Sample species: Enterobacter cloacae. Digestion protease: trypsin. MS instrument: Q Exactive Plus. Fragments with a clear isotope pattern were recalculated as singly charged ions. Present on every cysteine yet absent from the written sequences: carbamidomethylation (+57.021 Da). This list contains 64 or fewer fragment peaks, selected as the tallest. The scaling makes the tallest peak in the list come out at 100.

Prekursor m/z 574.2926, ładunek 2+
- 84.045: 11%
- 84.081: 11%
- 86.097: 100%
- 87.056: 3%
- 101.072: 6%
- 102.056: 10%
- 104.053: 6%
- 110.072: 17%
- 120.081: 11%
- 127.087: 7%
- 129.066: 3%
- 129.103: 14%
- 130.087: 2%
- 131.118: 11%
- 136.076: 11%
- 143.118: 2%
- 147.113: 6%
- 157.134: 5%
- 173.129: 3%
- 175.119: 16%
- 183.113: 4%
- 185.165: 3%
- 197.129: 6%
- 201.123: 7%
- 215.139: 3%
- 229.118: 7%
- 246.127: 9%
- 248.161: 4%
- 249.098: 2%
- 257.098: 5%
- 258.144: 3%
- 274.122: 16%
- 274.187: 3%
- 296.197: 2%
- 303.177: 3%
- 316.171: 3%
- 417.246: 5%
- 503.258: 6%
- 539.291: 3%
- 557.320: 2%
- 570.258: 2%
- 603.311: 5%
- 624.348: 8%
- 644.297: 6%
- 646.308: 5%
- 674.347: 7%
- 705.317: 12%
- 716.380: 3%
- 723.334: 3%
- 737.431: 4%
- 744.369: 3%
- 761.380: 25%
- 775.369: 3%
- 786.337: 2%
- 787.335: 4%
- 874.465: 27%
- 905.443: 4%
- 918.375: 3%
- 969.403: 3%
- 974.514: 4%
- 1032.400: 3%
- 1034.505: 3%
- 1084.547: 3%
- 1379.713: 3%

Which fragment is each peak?
y1 (175.12), y3 (417.25), y5 (603.31), y6 (674.35), y7 (761.38), y8 (874.47), b2 (274.12), a2 (246.13), int. LS-CO (173.13), int. LS-H2O (183.11), int. LS (201.12), int. DI (229.12), E-H2O immonium (84.05), L/I immonium (86.10), E immonium (102.06)

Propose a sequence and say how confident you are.
LCLSAADIER (0.99)

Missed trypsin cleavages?
None were missed.

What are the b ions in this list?
b2.